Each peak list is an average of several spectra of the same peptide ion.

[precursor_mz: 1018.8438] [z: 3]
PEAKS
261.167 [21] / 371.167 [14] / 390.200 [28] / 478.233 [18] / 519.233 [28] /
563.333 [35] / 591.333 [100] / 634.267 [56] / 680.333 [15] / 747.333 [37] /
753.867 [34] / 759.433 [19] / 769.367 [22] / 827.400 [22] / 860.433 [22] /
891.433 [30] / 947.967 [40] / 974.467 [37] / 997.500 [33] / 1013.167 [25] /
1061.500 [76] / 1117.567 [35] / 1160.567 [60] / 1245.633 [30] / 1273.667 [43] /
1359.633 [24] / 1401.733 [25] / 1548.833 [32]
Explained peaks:
m/z 390.200: y3
m/z 519.233: y4
m/z 634.267: y5
m/z 747.333: y6
m/z 860.433: y7
m/z 974.467: y8
m/z 1061.500: y9
m/z 1160.567: y10
m/z 1273.667: y11
m/z 1401.733: y12
m/z 1548.833: y13
m/z 478.233: b4
m/z 591.333: b5
m/z 759.433: b7
m/z 1117.567: b11
m/z 1245.633: b12
m/z 1359.633: b13
m/z 680.333: b13++
m/z 753.867: b14++
m/z 827.400: b15++
m/z 891.433: b16++
m/z 947.967: b17++
m/z 997.500: b18++
m/z 563.333: a5
m/z 1013.167: precursor-NH3+++
Assignment: RASYIPASDGVQNFFQIVSNLLDEENK - 0.99
Molecular formula: C135H208N36O45; Theoretical neutral mass: 3053.5094 Da; Explained intensity: 94%; Backbone bonds with an ion: 17 of 26; Order not fixed by the main ion series: R1-Y4, P6-A7, S8-V11, E25-K27

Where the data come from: The sample was prepared from Rattus norvegicus. Ions fragmented via CID.